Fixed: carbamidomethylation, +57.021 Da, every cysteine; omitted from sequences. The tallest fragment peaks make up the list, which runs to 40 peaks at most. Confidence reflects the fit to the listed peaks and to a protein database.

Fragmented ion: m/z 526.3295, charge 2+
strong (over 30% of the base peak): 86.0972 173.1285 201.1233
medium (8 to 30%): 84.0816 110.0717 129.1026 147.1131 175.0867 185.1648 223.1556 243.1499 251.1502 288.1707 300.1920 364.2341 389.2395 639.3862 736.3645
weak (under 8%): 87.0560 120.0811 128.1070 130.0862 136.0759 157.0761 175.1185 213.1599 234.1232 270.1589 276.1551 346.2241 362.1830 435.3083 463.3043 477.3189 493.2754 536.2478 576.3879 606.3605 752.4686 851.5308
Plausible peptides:
- SLVLLHLEK	0.99
Mods: none | Theoretical neutral mass: 1050.6437 Da | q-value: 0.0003 | Protein's organism: Homo sapiens | Neutral mass: 1050.644 Da | Order not fixed by the main ion series: S1-L2, L5-H6
Fragment matches:
y1	147.1131
y2	276.1551
y3	389.2395
y5	639.3862
y6	752.4686
y7	851.5308
b2	201.1233
b3	300.1920
y1-H2O	129.1026
y1-NH3	130.0862
a2	173.1285
internal LV-CO	185.1648
internal LV	213.1599
internal LH-CO	223.1556
internal LH	251.1502
internal LLH	364.2341
internal VLLH	463.3043
internal LLHL	477.3189
internal LHLE	493.2754
imm(K-NH3)	84.0816
imm(L/I)	86.0972
imm(H)	110.0717

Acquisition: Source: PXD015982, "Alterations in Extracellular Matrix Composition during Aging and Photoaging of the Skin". Origin (species): Homo sapiens. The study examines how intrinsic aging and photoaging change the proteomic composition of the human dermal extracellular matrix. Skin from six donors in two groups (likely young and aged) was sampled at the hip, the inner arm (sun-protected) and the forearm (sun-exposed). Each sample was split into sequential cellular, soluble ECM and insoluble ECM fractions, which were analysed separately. Conditions of this sample: material: skin, inner arm (sun-protected); extract: cellular fraction (NaCl/CHAPS). Proteolysis: trypsin. Instrument used: LTQ Orbitrap Velos.